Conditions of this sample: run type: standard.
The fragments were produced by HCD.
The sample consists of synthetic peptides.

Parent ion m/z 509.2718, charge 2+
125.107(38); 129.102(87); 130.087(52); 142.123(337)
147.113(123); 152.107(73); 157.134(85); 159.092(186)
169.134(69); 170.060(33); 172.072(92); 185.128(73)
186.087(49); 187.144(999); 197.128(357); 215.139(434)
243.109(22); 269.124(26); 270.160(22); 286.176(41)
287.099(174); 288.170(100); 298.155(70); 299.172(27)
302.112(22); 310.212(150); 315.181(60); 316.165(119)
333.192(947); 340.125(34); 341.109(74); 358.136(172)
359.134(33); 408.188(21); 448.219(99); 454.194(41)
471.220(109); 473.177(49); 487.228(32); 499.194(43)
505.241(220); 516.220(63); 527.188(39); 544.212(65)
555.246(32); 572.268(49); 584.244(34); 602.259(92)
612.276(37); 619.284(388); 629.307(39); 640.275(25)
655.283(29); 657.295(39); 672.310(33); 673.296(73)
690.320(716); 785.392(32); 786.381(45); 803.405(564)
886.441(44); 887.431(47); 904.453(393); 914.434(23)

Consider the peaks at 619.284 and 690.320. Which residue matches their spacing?
Delta = 71.036; match: alanine (A) (residue mass 71.037).

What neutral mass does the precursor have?
Taking the proton mass 1.00728 off the m/z and then multiplying by 2 gives 1016.529 Da.

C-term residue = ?
K, that is, lysine.

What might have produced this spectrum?
ITLANGDWK - 99%

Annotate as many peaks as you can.
147.113 (y_1), 333.192 (y_2), 448.219 (y_3), 505.241 (y_4), 619.284 (y_5), 690.320 (y_6), 803.405 (y_7), 904.453 (y_8), 215.139 (b_2), 129.102 (y_1-H2O), 130.087 (y_1-NH3), 315.181 (y_2-H2O), 316.165 (y_2-NH3), 487.228 (y_4-H2O), 602.259 (y_5-NH3), 672.310 (y_6-H2O), 673.296 (y_6-NH3), 785.392 (y_7-H2O), 786.381 (y_7-NH3), 886.441 (y_8-H2O), 887.431 (y_8-NH3), 197.128 (b_2-H2O), 310.212 (b_3-H2O), 187.144 (a_2), 157.134 (internal LA-CO), 172.072 (internal NG), 185.128 (internal LA), 186.087 (internal AN), 243.109 (internal ANG), 286.176 (internal TLA), 287.099 (internal NGD), 299.172 (internal LAN), 302.112 (internal DW), 358.136 (internal ANGD), 359.134 (internal GDW), 473.177 (internal NGDW), 159.092 (W immonium)